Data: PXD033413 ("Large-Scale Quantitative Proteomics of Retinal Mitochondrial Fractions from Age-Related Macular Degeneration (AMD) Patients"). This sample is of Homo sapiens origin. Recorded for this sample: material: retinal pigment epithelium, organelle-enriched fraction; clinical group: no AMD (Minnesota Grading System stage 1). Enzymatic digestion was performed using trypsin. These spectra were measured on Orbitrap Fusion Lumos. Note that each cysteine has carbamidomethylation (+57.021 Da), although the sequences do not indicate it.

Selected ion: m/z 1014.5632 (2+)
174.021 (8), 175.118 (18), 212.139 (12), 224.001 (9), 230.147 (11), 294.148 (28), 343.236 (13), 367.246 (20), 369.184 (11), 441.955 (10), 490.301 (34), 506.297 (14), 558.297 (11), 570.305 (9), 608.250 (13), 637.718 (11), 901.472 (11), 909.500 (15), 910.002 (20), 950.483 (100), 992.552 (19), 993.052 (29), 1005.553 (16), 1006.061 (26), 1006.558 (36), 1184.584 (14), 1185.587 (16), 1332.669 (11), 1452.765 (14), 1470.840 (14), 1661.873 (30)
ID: LPRPLPAVPGELTEATPNR - 90%
Modifications: none | Molecular formula: C90H150N26O27 | Calculated monoisotopic mass: 2027.1164 Da | Precursor error: -2.2 ppm | Bond coverage: 6 of 18 | Species: Homo sapiens | Order not fixed by the main ion series: L1-P2, P4-V8, P9-E11, L12-E14, A15-N18
Fragment matches:
- y1+, 175.12
- b3+, 367.25
- y3-NH3+, 369.18
- y5+, 558.30
- y8+, 901.47
- y17++, 909.50
- y17++ isotope, 910.00
- prec-H2O++, 1005.55
- prec-NH3++, 1006.06
- prec-NH3++ isotope, 1006.56
- y11+, 1184.58
- y11+ isotope, 1185.59
- b14+, 1470.84
- y16+, 1661.87